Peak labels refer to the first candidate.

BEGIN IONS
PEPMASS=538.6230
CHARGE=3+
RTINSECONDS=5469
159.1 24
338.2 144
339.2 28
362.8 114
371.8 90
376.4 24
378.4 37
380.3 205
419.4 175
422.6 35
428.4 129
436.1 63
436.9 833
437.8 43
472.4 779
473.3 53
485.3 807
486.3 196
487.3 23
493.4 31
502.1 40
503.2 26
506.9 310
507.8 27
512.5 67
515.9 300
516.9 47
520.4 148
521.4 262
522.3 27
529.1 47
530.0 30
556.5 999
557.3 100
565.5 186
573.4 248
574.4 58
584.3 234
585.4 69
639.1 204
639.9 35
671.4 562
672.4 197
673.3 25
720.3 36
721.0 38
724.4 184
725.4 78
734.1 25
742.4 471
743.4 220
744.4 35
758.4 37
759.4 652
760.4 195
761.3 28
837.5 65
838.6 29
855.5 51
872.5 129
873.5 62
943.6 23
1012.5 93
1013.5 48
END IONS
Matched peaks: 556.5 b8-H2O++ | 436.9 b5++ | 485.3 y3 | 472.4 b6++ | 759.4 b4 | 671.4 y5 | 742.4 y6 | 506.9 b7-H2O++ | 515.9 b7++ | 521.4 y8++ | 573.4 b3 | 584.3 y4 | 743.4 y6 iso1 | 380.3 b4++ | 639.1 b9++ | 672.4 y5 iso1 | 486.3 y3 iso1 | 760.4 b4 iso1 | 565.5 b8++ | 724.4 y6-H2O | 419.4 y7-H2O++ | 338.2 y2 | 872.5 b5 | 428.4 y7++ | 362.8 y6-H2O++ | 1012.5 b7-H2O | 371.8 y6++ | 585.4 y4 iso1 | 873.5 b5 iso1 | 574.4 b3 iso1 | 855.5 y7 | 1013.5 b7-H2O iso1 | 159.1 imm. W | 943.6 b6
Best match: [+229.1629]-DEVWIASVFYR
Conf.: almost certain, 99%
Theoretical neutral mass: 1612.8452 Da; Error: +1.2 ppm; Intensity explained: 87%; Cleavages seen: 7 of 10; Protein's organism: Synechococcus elongatus; Neutral mass: 1612.847 Da

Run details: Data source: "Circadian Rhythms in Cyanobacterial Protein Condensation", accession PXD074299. The sample under study is from Synechococcus elongatus PCC 7942 = FACHB-805. The sample: strain: PCC 7942; time: dawn; extract: soluble supernatant fraction. The proteins were cleaved with trypsin. Instrument: Orbitrap Fusion Lumos; fragmentation: CID. The fragment scans are low resolution (about ±0.5 m/z).